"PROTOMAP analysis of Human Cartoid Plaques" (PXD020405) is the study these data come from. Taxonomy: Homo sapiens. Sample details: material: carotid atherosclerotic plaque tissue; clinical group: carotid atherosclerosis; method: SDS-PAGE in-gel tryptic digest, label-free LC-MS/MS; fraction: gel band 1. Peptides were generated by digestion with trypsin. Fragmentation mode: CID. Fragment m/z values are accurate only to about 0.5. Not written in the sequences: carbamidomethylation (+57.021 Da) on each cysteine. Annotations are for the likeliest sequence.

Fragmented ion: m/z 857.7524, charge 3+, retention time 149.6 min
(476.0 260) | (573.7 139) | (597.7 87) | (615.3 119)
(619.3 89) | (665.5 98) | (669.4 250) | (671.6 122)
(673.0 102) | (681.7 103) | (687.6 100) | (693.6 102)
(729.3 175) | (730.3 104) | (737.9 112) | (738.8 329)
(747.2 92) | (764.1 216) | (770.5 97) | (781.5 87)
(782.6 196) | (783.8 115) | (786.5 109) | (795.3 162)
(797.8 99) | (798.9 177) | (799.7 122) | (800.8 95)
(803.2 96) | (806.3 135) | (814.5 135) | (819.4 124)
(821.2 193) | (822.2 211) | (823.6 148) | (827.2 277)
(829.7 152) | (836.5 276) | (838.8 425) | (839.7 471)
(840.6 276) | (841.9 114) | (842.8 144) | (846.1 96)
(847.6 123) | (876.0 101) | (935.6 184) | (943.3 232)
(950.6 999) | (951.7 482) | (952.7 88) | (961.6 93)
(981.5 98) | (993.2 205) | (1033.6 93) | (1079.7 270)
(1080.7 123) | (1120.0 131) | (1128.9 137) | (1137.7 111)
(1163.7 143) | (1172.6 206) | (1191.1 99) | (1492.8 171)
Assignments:
  782.6 y6
  950.6 y8 +PA
  476.0 y8++
  1079.7 y9 +E
  943.3 y16++
  1128.9 y20++
  687.6 b7
  1163.7 b11
  1492.8 b14 +TDL
  747.2 b14++
  669.4 b7-H2O
  961.6 b9-H2O
  1033.6 b10-NH3
  783.8 y6 isotope
  951.7 y8 isotope
  1080.7 y9 isotope
Hits:
1) (+27.99)-TVSGNTVEYALTDLEPATEYTLR	30%
Precursor neutral mass: 2570.235 Da